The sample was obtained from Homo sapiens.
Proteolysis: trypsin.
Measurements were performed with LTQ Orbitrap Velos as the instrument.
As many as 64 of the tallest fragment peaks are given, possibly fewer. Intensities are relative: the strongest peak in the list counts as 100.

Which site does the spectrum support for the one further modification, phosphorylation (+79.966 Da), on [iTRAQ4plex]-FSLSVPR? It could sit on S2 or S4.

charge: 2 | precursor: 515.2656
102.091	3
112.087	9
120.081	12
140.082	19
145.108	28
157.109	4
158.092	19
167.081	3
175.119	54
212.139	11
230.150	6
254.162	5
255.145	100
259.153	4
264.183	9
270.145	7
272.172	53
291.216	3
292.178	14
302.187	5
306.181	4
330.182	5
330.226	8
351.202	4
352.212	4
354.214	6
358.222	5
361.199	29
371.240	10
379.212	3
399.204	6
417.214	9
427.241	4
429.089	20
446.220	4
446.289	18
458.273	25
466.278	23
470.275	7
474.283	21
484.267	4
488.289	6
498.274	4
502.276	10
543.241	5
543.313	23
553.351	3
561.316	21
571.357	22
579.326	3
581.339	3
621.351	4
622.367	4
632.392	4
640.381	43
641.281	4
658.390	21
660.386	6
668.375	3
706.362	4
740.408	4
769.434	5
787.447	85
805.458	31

Site assignment: S2 ([iTRAQ4plex]-FS[Phospho]LSVPR). There is a fit between y4 at 458.273 and y5 at 571.357 and S2, and none between y4 at 458.273 and y5 at 571.357 and S4.

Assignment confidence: high
Peak assignments: immonium R-NH3 at 112.087 | immonium F at 120.081 | cleaved tag at 145.108 | y1-H2O at 157.109 | y1-NH3 at 158.092 | y1 at 175.119 | y2-H2O at 254.162 | y2-NH3 at 255.145 | a1 at 264.183 | y2 at 272.172 | b1 at 292.178 | y3-NH3 at 354.214 | b2-H3PO4 at 361.199 | y3 at 371.240 | y4 at 458.273 | precursor-H3PO4++ at 466.278 | b3-H3PO4 at 474.283 | y5-H2O at 553.351 | b4-H3PO4 at 561.316 | y5 at 571.357 | y6-H3PO4 at 640.381 | b4-H2O at 641.281 | b5-H3PO4 at 660.386